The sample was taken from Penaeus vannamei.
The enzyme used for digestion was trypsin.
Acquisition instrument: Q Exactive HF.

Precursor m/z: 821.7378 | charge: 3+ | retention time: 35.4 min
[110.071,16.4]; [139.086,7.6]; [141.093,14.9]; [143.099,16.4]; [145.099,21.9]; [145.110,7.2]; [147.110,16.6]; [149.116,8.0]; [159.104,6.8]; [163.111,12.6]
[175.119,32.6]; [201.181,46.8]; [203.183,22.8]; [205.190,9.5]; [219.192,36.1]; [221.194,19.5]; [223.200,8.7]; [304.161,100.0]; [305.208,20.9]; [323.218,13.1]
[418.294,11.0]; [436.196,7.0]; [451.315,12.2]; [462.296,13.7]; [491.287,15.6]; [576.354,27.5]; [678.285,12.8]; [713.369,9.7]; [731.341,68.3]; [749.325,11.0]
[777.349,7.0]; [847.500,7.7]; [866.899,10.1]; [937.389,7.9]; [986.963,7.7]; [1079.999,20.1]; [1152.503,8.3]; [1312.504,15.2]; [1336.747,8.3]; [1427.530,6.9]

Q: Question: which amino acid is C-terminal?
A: Arginine, R.

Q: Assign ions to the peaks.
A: 175.119 = y1 +R | 304.161 = y2 +E | 678.285 = y5 +C[+57.0215]VD | 777.349 = y6 +V | 937.389 = y7 +C[+57.0215] | 1312.504 = y10 +C[+57.0215]NT | 1427.530 = y11 +D | 986.963 = y13 2+ +K[+304.2054]L | 491.287 = b1 +[+304.2054]-W | 462.296 = b2 2+ +K[+304.2054] | 576.354 = b4 2+ +LD

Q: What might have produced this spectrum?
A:
1) [+304.2054]-WK[+304.2054]LDC[+57.0215]NTC[+57.0215]VC[+57.0215]VDER 0.99

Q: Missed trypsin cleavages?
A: 1, located after K2.

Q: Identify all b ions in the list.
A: b1, b2 and b4.